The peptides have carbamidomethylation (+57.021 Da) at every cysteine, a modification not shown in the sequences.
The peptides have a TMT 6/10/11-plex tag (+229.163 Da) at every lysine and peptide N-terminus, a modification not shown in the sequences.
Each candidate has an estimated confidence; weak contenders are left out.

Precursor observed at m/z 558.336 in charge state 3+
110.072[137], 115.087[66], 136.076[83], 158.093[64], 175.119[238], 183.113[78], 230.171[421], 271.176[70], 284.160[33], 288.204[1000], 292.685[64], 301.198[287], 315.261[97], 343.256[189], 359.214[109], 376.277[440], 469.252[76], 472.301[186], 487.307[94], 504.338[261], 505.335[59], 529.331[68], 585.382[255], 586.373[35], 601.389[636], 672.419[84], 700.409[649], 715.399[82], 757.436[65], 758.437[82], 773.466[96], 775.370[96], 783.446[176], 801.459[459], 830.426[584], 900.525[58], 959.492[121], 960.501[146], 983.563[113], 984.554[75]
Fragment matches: 230.171 intact tag | 292.685 y3-NH3 2+ | 301.198 y3 2+ | 359.214 b1 | 376.277 y1 | 472.301 b2 | 504.338 y2 | 585.382 b3 | 601.389 y3 | 672.419 y4 | 700.409 b4 | 773.466 y5 | 783.446 b5-H2O | 801.459 b5 | 900.525 b6 | 983.563 b7-H2O
Suggested sequence: ELLDTVTAPQK (confident)
Molecular formula: C69[13C]8H131N15[15N]2O23
Explained intensity: 54%
Backbone bonds with an ion: 10 of 10
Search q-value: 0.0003
Taxon: Homo sapiens
Order not fixed by the main ion series: none

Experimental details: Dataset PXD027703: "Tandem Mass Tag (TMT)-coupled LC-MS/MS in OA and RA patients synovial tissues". Taxon: Homo sapiens. Experimental condition: run type: fraction series; material: synovial tissue; mixed groups: rheumatoid arthritis pools and osteoarthritis pools; extract: high pH reversed-phase peptide fraction. Digestion was done with trypsin. Instrument and fragmentation method: Q Exactive, HCD.